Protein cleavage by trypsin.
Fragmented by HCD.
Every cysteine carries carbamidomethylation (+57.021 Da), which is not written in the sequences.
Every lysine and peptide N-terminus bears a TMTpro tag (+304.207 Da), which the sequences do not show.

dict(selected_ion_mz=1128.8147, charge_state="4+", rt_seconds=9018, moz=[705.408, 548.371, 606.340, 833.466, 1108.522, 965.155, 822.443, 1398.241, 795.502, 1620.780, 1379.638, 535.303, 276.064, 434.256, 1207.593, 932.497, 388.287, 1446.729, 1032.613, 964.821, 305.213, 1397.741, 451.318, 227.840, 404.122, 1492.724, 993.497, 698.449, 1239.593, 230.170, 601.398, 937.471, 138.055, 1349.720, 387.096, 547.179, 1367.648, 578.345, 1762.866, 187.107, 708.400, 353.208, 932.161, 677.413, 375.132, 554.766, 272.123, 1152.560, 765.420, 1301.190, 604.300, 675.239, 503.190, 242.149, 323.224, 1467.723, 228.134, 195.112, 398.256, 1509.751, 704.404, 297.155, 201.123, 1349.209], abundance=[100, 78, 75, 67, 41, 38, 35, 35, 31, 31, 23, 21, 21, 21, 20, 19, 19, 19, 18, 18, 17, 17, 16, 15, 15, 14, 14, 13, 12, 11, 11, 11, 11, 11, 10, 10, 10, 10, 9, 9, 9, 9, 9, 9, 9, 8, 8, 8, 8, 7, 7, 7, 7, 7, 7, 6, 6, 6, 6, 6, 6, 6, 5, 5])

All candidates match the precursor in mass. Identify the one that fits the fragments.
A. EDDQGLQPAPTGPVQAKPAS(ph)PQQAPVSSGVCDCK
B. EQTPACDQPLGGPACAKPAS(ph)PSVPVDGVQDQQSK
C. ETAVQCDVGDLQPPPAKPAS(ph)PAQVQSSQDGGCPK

ETAVQCDVGDLQPPPAKPAS(ph)PAQVQSSQDGGCPK, choice C. Per candidate, the matched b and y ions number 2 for A, 2 for B and 23 for C.

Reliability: firm, 99%
Interpreted peaks: 195.112 [int. PP], 228.134 [int. VQ], 242.149 [int. LQ], 272.123 [int. DVG], 276.064 [int. CD], 297.155 [int. PAQ], 305.213 [tag ion], 375.132 [int. CDV], 404.122 [int. QCD], 434.256 [b1+], 451.318 [y1+], 503.190 [int. VQCD], 535.303 [b2+], 548.371 [y2+], 578.345 [a3+], 601.398 [int. PAK], 606.340 [b3+], 677.413 [a4+], 698.449 [int. PPAK], 705.408 [b4+], 708.400 [y3+], 765.420 [y4+], 795.502 [int. PPPAK], 822.443 [y5+], 833.466 [b5+], 937.471 [y6+], 964.821 [y22+++], 965.155 [y22+++ M+1], 993.497 [b6+], 1108.522 [b7+], 1152.560 [y8+], 1207.593 [b8+], 1239.593 [y9+], 1349.209 [y21-H3PO4++], 1349.720 [y21-H3PO4++ M+1], 1367.648 [y10+], 1379.638 [b10+], 1397.741 [y22-H3PO4++], 1398.241 [y22-H3PO4++ M+1], 1446.729 [y22++], 1492.724 [b11+], 1620.780 [b12+], 1762.866 [y14+]